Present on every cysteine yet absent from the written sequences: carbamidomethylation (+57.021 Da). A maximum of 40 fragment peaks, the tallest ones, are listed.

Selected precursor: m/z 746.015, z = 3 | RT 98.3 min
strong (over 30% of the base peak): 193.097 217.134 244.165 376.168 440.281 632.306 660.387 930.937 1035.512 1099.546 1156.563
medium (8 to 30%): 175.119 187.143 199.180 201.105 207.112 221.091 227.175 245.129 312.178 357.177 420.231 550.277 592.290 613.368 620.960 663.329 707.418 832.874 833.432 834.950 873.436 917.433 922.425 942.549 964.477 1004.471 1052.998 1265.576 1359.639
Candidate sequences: {"MPFPVNHGASSEDSLLQDAAK plus a sodium ion in place of a proton (+21.982 Da), site not determined": "40%"}
Observed mass: 2235.023 Da
Assignments:
- 201.11: a2
- 376.17: b3
- 620.96: y18 3+
- 832.87: y16 2+
- 922.43: y18-NH3 2+
- 930.94: y18 2+
- 964.48: y9-H2O
- 1004.47: y19 2+
- 1053.00: y20 2+

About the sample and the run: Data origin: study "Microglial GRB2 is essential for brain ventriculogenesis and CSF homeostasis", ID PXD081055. The material is from Mus musculus. Experimental condition: material: whole brain; genotype: wild type (Grb2 fl/fl control). Digestion was done with trypsin. Note that the data were acquired on Q Exactive Plus with HCD fragmentation.